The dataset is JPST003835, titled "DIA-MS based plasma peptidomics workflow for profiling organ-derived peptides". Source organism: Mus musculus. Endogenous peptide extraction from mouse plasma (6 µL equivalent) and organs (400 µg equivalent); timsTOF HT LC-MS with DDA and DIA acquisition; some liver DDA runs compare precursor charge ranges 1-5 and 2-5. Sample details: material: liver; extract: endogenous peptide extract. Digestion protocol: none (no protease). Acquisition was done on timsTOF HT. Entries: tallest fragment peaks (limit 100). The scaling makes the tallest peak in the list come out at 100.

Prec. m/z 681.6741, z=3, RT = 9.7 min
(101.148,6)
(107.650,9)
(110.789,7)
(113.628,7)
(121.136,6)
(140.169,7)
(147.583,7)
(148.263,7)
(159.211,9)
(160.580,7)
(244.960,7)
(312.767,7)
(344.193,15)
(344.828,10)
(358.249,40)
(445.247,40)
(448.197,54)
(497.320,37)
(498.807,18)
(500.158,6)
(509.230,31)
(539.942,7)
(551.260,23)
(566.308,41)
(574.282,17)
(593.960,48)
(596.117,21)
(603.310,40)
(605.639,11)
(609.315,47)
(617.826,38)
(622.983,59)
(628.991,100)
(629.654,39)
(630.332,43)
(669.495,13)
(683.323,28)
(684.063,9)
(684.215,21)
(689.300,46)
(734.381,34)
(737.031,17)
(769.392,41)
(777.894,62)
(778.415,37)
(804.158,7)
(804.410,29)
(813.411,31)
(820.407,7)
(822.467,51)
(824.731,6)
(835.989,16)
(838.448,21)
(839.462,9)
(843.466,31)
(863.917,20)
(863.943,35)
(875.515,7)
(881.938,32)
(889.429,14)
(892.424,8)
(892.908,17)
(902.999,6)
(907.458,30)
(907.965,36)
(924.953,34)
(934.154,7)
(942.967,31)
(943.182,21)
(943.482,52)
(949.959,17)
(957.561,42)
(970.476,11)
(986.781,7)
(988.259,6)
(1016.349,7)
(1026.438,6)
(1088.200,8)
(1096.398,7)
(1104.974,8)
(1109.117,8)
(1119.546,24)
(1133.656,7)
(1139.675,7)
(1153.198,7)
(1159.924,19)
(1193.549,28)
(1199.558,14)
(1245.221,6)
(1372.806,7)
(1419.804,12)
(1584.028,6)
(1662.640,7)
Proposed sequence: SAASTASKGEDLSSQHEPLK, high
PTMs: none; Intensity explained: 19%; Bonds covered: 8 of 19; Protein's organism: Mus musculus; Neutral mass: 2042.000 Da
Interpreted peaks:
551.260,b12-NH3++
734.381,y13++
769.392,y14-NH3++
777.894,y14++
804.410,y15-H2O++
813.411,y15++
838.448,y7
863.943,y16++
892.424,b18++
907.458,y17++
907.965,y17++ iso1
942.967,y18++